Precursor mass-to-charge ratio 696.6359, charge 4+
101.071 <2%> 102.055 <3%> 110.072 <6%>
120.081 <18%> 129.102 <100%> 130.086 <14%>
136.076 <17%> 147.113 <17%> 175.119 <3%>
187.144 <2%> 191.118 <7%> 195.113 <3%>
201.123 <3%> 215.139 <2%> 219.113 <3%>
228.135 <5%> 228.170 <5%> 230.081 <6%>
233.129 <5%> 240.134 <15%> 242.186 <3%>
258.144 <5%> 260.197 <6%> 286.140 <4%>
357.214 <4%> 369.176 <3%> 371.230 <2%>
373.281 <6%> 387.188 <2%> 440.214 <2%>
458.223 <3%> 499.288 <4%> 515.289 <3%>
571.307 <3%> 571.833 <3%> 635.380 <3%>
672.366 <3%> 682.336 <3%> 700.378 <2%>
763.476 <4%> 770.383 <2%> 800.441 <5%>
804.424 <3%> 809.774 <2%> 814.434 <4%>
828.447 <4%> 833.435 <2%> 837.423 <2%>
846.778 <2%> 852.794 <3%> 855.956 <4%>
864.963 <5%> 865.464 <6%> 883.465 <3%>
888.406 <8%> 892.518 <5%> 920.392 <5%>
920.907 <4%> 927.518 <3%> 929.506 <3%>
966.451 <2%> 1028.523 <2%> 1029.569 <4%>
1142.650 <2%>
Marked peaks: 147.113: y1, 260.197: y2, 373.281: y3, 187.144: y3²⁺, 635.380: y5, 763.476: y6, 892.518: y7, 1029.569: y8, 515.289: y8²⁺, 1142.650: y9, 571.833: y9²⁺, 800.441: y13²⁺, 864.963: y14²⁺, 700.378: y17³⁺, 809.774: y20³⁺, 852.794: y21³⁺, 228.170: b2, 357.214: b3, 814.434: b7, 927.518: b8, 804.424: b20³⁺, 129.102: y1-H2O, 130.086: y1-NH3, 242.186: y2-H2O, 855.956: y14-H2O²⁺, 369.176: internal EKE-H2O, 371.230: internal ELK, 387.188: internal EKE, 458.223: internal EKEA, 102.055: imm E, 110.072: imm H, 120.081: imm F, 865.464: y14²⁺ iso1
Call: VKEKEAELKEAEKELHEKFDLLK
Match confidence: 99%
Modified residues: none
Formula: C125H207N31O40
Theoretical neutral mass: 2782.5117 Da
Matched intensity: 65%
Bond coverage: 15 of 22
From protein: Septin-11 (SEPTIN11, Q9NVA2)
Species: Homo sapiens

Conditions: Source organism: Homo sapiens. The sample: material: fibroblast cells; treatment: interleukin 1-beta; extract: nuclear protein fraction; method: data-dependent LC-MS/MS, Q Exactive, label-free. Cleavage enzyme: trypsin. These are HCD spectra.